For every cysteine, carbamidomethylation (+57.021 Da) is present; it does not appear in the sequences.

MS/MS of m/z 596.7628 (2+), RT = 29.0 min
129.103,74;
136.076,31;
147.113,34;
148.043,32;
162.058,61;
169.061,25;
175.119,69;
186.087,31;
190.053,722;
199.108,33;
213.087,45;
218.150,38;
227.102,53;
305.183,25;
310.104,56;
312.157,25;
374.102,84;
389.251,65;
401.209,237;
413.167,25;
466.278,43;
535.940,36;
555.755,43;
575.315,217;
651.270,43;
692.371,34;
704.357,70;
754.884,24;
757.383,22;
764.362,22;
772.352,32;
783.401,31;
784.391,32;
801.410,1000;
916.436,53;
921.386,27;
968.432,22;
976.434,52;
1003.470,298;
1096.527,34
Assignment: [+42.0106]-M[+15.9949]SDPEGETLR
Confidence: secure
Calculated mass: 1191.5078 Da | Precursor mass error: +2.7 ppm | Cleavages seen: 7 of 9 | Residues whose order the peaks leave open: G6-E7, T8-L9
Identified fragments:
y7 801.410
b1 190.053
y9 1003.470
y7 2+ 401.209
y5 575.315
b3-H2O 374.102
y6 704.357
y1 175.119
y3 389.251
a1 162.058
internal PE 227.102
y8 916.436
b2-CH4SO 213.087
internal PE-CO 199.108
y7-NH3 784.391
y7-H2O 783.401
internal PEGE 413.167

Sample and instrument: The sample material stems from Homo sapiens. Proteolytic enzyme: trypsin. Fragmentation method: HCD.